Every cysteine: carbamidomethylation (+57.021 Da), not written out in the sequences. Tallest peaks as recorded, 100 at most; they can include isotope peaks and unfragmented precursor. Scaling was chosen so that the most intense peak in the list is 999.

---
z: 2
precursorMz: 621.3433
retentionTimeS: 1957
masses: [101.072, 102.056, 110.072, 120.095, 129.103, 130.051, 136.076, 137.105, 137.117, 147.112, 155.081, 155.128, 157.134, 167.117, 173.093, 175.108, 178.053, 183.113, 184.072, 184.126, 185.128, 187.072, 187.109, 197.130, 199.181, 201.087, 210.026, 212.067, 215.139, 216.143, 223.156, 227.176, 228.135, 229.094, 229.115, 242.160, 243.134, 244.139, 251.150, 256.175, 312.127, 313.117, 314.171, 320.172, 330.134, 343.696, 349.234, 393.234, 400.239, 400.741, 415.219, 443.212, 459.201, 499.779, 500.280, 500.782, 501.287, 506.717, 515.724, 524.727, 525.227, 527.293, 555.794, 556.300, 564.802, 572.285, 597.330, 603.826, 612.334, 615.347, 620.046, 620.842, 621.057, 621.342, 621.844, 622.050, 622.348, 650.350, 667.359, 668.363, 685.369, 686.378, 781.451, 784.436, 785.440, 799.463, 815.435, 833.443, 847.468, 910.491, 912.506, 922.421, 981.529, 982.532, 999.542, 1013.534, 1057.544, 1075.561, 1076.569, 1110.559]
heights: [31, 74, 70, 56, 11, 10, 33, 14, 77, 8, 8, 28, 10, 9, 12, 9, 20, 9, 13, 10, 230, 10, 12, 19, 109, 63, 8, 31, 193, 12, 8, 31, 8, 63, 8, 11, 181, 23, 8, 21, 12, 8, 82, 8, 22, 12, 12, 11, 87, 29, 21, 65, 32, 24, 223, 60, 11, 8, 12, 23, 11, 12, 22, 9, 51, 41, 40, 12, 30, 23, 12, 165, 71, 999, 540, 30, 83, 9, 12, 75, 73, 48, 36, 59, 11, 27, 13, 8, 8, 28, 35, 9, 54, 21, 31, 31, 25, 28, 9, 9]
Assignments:
  185.128 y1+ +R(+10)
  615.347 y4+ +TYR(+10)
  343.696 y5++ +A
  799.463 y6+ +I
  400.239 y6++
  999.542 y8+ +AE
  500.280 y8++
  564.802 y9++ +E
  243.134 b2+ +LE
  314.171 b3+ +A
  443.212 b4+ +E
  1057.544 b9+
  167.117 y1-H2O+
  597.330 y4-H2O+
  668.363 y5-H2O+
  781.451 y6-H2O+
  910.491 y7-H2O+
  981.529 y8-H2O+
  555.794 y9-H2O++
  215.139 a2+
  415.219 a4+
  612.334 p-H2O++
  621.342 p++
  155.081 int(AT-H2O)
  173.093 int(AT)
  201.087 int(EA)
  102.056 immonium E
  136.076 immonium Y
  216.143 a2+ isotope
  244.139 b2+ isotope
  400.741 y6++ isotope
  500.782 y8++ isotope
  501.287 y8++ 2nd isotope
  556.300 y9-H2O++ isotope
  621.844 p++ isotope
  622.348 p++ 2nd isotope
  982.532 y8-H2O+ isotope
Candidates, best first: {"LEAEIATYR(+10)R(+10)": 0.99}
Precursor mass error: +3.4 ppm; Share of listed intensity explained: 69%; Cleavages seen: 7 of 9; Protein match: Keratin, type I cytoskeletal 18 (KRT18, P05783); Position in protein: 373-382

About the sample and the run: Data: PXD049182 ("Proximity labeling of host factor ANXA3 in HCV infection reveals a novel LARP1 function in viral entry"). Conditions of this sample: organism: Homo sapiens; hepatitis C virus; strain: Huh7.5; material: cell lysate streptavidin pull-down; extract: biotinylated proteins, streptavidin enrichment, in-gel trypsin digest. Digestion was done with trypsin. Acquisition details: instrument Q Exactive, fragmentation HCD.